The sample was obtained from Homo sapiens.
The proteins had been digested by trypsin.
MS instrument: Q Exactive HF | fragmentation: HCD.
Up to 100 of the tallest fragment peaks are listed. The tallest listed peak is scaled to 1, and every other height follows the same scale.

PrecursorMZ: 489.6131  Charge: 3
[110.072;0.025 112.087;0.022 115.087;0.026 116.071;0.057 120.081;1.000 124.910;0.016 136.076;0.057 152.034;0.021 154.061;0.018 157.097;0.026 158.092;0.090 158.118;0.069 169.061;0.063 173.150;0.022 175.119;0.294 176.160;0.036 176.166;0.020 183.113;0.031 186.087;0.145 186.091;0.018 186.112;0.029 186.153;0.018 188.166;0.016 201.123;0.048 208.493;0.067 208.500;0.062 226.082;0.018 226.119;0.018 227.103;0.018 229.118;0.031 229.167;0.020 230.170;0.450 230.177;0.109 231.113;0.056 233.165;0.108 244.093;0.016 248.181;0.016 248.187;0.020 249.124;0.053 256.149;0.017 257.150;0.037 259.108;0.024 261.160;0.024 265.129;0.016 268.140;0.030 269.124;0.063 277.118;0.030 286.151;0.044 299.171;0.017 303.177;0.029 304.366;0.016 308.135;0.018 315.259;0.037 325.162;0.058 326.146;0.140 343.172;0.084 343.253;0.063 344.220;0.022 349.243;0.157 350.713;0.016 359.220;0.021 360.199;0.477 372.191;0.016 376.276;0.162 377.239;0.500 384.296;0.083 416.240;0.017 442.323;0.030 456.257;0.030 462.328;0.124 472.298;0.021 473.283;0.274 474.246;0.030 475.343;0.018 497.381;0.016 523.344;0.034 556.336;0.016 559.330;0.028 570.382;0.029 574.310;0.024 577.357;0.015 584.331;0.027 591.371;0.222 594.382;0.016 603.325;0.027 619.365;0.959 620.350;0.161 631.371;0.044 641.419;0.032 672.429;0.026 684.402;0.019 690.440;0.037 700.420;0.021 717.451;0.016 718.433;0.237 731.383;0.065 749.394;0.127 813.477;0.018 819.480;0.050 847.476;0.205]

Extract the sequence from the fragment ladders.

A precursor at m/z 489.6131 with charge 3+ means a neutral mass of 1465.817 Da.

From the C-terminus, the y series, with water plus one proton (19.018) as its origin:
y1 175.119: +156.101 = R
y2 303.177: +128.058 = Q
y3 360.199: +57.022 = G
y4 473.283: +113.084 = L/I
y5 620.350: +147.067 = F
y6 749.394: +129.044 = E
The last y ion falls 717.43 short of MH+, which corresponds to a gap, not read here

The b series goes from the N-terminus, and its starting value is a proton (1.007):
b1 377.239: +376.232 = F with the terminal +229.16
b3 619.365: +242.126 = tentatively E + L/I, order unknown
b4 718.433: +99.068 = V
b5 847.476: +129.043 = E

Putting the steps together: (tmt)-F[242.126]VEFLGQR. This is not a full sequence. L = Leu or Ile.

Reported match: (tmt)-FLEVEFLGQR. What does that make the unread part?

- LE: calculated 242.127, observed 242.126
Whole peptide: calculated 1465.813 Da, measured 1465.817.

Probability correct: 0.99
Assigned peaks: 175.119 y1 +R; 303.177 y2 +Q; 360.199 y3 +G; 473.283 y4 +L; 620.350 y5 +F; 749.394 y6 +E; 377.239 b1 +(tmt)-F; 619.365 b3 +LE; 718.433 b4 +V; 847.476 b5 +E; 158.092 y1-NH3; 286.151 y2-NH3; 343.172 y3-NH3; 456.257 y4-NH3; 603.325 y5-NH3; 731.383 y6-H2O; 700.420 b4-H2O; 349.243 a1; 462.328 a2; 591.371 a3; 690.440 a4; 819.480 a5; 186.087 internal GQ; 201.123 internal EV-CO; 229.118 internal EV; 233.165 internal FL-CO; 249.124 internal EF-CO; 259.108 internal EF-H2O; 261.160 internal FL; 277.118 internal EF; 299.171 internal LGQ; 112.087 imm R-NH3; 120.081 imm F; 230.170 cleaved tag